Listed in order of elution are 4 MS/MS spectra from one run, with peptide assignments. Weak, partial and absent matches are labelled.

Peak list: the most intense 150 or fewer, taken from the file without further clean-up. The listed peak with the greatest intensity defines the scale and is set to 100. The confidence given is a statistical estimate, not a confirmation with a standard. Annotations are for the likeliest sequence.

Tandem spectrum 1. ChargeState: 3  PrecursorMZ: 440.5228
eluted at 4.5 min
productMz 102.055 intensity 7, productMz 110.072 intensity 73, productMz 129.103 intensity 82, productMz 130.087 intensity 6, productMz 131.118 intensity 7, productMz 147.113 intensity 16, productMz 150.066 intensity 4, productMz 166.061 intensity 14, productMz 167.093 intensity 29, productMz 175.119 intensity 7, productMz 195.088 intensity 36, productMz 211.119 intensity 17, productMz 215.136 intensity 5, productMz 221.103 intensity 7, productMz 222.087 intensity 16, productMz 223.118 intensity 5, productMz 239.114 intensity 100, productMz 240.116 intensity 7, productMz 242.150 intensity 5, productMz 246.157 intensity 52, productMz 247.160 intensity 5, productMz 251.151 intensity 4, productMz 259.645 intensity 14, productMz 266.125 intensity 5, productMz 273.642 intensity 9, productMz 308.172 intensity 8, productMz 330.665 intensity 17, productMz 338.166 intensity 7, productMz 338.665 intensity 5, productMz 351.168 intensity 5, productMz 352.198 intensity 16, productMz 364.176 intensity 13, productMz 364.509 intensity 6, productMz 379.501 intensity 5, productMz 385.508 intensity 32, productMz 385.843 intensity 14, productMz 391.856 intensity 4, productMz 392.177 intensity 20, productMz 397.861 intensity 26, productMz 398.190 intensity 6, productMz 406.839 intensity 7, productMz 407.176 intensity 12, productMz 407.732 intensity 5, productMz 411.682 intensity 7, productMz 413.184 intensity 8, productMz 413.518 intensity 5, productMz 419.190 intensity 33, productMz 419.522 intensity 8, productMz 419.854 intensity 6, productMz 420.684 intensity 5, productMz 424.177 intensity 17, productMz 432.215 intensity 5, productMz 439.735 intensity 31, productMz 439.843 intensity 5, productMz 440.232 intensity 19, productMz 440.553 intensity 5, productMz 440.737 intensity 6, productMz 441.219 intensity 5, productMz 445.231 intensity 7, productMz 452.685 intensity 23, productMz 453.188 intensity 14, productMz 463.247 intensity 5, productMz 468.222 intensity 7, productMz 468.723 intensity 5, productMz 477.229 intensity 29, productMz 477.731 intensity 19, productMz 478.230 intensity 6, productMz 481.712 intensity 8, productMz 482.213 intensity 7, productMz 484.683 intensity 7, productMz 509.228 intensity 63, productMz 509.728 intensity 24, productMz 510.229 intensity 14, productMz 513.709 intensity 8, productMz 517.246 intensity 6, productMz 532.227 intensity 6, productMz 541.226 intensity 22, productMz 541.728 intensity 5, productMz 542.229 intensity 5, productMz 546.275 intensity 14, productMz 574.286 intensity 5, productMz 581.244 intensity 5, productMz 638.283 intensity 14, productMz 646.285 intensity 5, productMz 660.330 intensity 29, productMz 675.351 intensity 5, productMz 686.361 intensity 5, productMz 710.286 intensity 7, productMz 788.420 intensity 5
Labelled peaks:
ion	m/z
imm(E)	102.055
imm(H)	110.072
y1-H2O+	129.103
y1-NH3+	130.087
y1+	147.113
a2+	211.119
b2-H2O+	221.103
b2+	239.114
b2+ isotope	240.116
b5++	273.642
internal-HLG	308.172
b6++	338.166
b6++ isotope	338.665
y3+	351.168
b3+	352.198
y10+++	406.839
prec-CH4SO+++	419.190
prec-CH4SO+++ isotope	419.522
prec-CH4SO+++ 2nd isotope	419.854
internal-HLGH	445.231
y8-CH4SO++	452.685
y8-CH4SO++ isotope	453.188
y8++	484.683
y9-CH4SO++	509.228
y9-CH4SO++ isotope	509.728
y9-CH4SO++ 2nd isotope	510.229
b9++	513.709
y9-H2O++	532.227
y9++	541.226
y9++ isotope	541.728
y9++ 2nd isotope	542.229
b5+	546.275
y5-CH4SO+	581.244
y6-CH4SO+	710.286
Candidate peptides:
#1 THLGHEM[+31.9898]MGM[+15.9949]K (toss-up, 45%)
#2 THLGHEMM[+31.9898]GM[+15.9949]K (toss-up, 45%)

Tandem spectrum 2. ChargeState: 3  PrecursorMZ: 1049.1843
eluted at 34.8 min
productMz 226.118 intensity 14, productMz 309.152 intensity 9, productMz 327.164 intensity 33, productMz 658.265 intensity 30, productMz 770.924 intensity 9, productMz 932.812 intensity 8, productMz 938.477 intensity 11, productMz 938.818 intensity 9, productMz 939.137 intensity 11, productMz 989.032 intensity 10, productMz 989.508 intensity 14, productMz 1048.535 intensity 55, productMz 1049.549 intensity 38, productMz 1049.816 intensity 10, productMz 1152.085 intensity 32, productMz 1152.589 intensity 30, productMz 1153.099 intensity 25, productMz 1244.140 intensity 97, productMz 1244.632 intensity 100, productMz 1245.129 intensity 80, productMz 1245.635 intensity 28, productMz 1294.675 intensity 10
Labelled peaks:
ion	m/z
internal-PQ	226.118
internal-PQT	327.164
b6+	658.265
y26+++	938.477
y26+++ isotope	938.818
y21++	1152.085
y21++ isotope	1152.589
y21++ 2nd isotope	1153.099
y23++	1244.140
y23++ isotope	1244.632
y23++ 2nd isotope	1245.129
y23++ 3rd isotope	1245.635
y24++	1294.675
Candidate peptides:
#1 SDEPQTPSPETPNPQPQHQPTPKPSGIPR with an M+1 precursor (toss-up, 60%)
#2 something unlisted (toss-up, 40%)

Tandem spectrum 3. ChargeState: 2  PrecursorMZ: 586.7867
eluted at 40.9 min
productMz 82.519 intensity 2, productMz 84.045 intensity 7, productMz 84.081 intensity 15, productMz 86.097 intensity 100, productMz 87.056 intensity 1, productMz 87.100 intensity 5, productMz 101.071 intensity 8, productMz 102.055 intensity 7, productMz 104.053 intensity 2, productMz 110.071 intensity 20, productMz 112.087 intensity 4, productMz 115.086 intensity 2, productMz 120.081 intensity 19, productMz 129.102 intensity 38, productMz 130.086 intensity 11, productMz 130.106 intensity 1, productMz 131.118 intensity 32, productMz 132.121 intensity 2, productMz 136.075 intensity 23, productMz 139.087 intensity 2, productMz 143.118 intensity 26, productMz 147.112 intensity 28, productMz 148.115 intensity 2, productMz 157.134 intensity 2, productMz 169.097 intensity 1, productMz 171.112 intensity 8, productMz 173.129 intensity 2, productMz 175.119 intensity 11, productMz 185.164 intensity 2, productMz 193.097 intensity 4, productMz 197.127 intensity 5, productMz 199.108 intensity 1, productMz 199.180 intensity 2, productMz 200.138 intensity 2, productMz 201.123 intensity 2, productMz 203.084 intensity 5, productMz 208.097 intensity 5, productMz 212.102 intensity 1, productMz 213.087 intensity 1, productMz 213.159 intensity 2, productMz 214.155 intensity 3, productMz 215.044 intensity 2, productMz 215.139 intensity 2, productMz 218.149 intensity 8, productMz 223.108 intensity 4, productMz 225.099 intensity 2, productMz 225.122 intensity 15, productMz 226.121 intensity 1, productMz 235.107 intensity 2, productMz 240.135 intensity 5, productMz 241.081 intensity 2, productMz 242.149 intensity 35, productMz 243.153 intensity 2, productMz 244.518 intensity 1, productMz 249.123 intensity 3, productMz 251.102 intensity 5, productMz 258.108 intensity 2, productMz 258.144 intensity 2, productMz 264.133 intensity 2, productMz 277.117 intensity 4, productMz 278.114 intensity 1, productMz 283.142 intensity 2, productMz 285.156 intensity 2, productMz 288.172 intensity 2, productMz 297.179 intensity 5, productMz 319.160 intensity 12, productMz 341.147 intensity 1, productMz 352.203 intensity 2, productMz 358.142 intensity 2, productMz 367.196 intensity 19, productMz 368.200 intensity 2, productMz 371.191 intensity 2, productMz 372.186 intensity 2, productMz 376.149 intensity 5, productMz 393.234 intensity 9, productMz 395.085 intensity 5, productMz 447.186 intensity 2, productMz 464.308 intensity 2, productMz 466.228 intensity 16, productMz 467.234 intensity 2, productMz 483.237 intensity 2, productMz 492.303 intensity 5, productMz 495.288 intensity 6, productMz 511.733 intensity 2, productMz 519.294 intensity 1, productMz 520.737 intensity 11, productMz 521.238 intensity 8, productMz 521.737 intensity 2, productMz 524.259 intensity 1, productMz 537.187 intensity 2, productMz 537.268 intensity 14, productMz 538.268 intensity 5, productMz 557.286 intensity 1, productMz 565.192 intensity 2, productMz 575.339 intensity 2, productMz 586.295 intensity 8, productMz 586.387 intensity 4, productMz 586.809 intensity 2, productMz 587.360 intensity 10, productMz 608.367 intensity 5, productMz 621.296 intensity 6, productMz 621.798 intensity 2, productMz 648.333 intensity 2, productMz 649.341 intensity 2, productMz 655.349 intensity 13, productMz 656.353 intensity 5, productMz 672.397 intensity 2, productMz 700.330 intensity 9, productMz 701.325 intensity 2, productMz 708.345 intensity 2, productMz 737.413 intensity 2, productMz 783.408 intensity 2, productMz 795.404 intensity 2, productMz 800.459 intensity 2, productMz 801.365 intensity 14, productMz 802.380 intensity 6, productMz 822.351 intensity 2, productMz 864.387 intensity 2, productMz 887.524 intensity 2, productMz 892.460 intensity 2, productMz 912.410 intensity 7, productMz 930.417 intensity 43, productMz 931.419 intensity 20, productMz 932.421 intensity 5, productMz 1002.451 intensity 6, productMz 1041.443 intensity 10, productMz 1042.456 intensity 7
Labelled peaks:
ion	m/z
imm(E-H2O)	84.045
imm(K-NH3)	84.081
imm(L/I)	86.097
imm(L/I) isotope	87.100
imm(Q)	101.071
imm(E)	102.055
imm(F)	120.081
y1-H2O+	129.102
y1-NH3+	130.086
y1-H2O+ isotope	130.106
imm(Y)	136.075
y1+	147.112
y1+ isotope	148.115
a2+	214.155
b2-NH3+	225.122
internal-YA	235.107
b2+	242.149
b2+ isotope	243.153
internal-QE	258.108
y3+	319.160
b3+	371.191
y4+	466.228
y4+ isotope	467.234
y9-H2O++	520.737
y9-H2O++ isotope	521.238
y9-H2O++ 2nd isotope	521.737
y5+	537.268
y5+ isotope	538.268
y6+	700.330
y8-H2O+	912.410
y8+	930.417
y8+ isotope	931.419
y8+ 2nd isotope	932.421
y9-NH3+	1041.443
Candidate peptides:
#1 LQETYAFGDK with an M+1 precursor (near certain, 99%)

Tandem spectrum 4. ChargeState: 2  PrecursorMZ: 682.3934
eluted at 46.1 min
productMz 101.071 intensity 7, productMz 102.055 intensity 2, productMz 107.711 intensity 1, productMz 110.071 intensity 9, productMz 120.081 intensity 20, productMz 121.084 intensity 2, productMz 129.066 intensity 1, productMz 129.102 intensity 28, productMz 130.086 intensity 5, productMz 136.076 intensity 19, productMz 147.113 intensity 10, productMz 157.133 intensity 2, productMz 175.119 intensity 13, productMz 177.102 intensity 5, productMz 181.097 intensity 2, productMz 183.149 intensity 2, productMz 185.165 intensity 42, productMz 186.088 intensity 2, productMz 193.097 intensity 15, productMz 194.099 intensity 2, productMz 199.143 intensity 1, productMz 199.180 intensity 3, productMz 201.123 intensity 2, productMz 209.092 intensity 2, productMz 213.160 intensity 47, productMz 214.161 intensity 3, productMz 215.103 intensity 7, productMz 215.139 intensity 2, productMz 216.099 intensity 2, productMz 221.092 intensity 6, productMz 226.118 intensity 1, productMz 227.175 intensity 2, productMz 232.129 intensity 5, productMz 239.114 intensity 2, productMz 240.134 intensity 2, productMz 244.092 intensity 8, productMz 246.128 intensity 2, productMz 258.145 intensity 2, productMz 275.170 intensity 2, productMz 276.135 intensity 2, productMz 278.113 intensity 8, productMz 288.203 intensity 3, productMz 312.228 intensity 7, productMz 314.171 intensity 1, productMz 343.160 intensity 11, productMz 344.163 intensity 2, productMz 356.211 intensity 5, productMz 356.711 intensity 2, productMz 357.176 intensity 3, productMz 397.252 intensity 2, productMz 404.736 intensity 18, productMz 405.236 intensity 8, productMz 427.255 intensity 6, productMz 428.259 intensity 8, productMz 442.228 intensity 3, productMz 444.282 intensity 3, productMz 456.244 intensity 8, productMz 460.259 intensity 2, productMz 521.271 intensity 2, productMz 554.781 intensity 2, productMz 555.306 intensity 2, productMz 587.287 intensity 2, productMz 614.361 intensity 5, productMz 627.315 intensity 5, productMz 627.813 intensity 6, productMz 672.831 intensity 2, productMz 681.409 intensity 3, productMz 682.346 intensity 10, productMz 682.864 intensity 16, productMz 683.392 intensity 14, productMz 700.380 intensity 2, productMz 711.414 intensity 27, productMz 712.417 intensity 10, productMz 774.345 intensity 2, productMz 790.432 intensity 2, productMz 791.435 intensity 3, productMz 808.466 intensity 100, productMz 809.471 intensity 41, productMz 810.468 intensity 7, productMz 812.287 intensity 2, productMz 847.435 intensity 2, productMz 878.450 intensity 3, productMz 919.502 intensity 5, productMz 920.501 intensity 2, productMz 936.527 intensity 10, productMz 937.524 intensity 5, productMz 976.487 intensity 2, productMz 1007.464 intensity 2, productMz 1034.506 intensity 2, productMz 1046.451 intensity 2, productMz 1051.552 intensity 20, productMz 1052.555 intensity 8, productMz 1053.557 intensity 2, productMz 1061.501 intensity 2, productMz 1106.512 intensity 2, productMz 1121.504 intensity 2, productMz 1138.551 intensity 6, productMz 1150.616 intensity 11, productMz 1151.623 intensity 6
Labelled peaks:
ion	m/z
imm(Q)	101.071
y1+	175.119
a2+	185.165
internal-VV	199.143
b2+	213.160
b2+ isotope	214.161
internal-VD	215.103
internal-DQ-CO	216.099
internal-QP	226.118
internal-DQ	244.092
y2+	288.203
b3+	312.228
internal-VVD	314.171
internal-VDQ	343.160
internal-VDQ isotope	344.163
y6++	356.211
y6++ isotope	356.711
y7++	404.736
y7++ isotope	405.236
b4+	427.255
internal-VVDQ	442.228
internal-PPPTQ	521.271
y5+	614.361
y6+	711.414
y6+ isotope	712.417
y7-NH3+	791.435
y7+	808.466
y7+ isotope	809.471
y7+ 2nd isotope	810.468
y8-NH3+	919.502
y8-NH3+ isotope	920.501
y8+	936.527
y8+ isotope	937.524
y9+	1051.552
y9+ isotope	1052.555
y9+ 2nd isotope	1053.557
y10+	1150.616
y10+ isotope	1151.623
Candidate peptides:
#1 IVVDQPPPTQLR with an M+1 precursor (near certain, 99%)

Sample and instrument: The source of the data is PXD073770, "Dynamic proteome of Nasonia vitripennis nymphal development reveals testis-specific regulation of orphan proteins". Taxon: Nasonia vitripennis. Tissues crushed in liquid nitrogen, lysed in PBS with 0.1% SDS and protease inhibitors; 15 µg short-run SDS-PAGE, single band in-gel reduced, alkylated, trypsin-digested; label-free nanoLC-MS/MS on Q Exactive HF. Proteins were digested with trypsin. The instrument in this experiment was Q Exactive HF.